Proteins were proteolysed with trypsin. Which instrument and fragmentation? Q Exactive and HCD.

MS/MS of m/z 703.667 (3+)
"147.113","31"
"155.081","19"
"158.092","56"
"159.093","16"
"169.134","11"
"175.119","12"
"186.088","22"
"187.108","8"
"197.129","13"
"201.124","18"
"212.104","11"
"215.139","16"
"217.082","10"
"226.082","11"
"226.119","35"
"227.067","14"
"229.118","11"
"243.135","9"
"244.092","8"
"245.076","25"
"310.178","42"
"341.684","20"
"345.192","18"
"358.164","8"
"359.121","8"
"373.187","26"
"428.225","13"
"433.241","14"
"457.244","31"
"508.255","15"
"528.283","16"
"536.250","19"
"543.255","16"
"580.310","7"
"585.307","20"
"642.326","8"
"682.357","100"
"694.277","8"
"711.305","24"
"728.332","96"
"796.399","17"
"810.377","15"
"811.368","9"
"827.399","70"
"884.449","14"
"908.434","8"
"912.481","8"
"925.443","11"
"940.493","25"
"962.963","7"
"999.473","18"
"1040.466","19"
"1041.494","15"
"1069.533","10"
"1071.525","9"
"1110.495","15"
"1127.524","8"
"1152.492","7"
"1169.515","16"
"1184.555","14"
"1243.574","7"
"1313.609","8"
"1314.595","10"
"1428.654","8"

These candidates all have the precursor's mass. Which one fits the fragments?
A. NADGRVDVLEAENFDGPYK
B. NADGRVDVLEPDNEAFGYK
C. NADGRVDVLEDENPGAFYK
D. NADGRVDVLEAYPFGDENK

It is C, NADGRVDVLEDENPGAFYK. b and y ions that find a matching peak: 9 for A, 10 for B, 18 for C and 8 for D.

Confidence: 0.99
Peaks accounted for: 682.357 -> y_6; 728.332 -> b_7; 827.399 -> b_8; 158.092 -> a_2; 310.178 -> y_2; 226.119 -> int PGA; 147.113 -> y_1; 457.244 -> y_3; 373.187 -> int PGAF; 940.493 -> b_9; 245.076 -> int ED; 711.305 -> b_7-NH3; 186.088 -> b_2; 585.307 -> y_5; 341.684 -> y_6++; 1040.466 -> y_9; 536.250 -> int PGAFY; 155.081 -> int PG; 796.399 -> y_7; 215.139 -> int LE-CO; 528.283 -> y_4; 1169.515 -> y_10; 810.377 -> b_8-NH3; 1184.555 -> b_11; 227.067 -> int ED-H2O; 428.225 -> int DGRV; 925.443 -> y_8; 212.104 -> int NP; 226.082 -> int EN-H2O; 1069.533 -> b_10; 217.082 -> int ED-CO; 243.135 -> int LE; 358.164 -> int LED; 359.121 -> int DEN; 244.092 -> int EN; 1313.609 -> b_12; 1152.492 -> y_10-NH3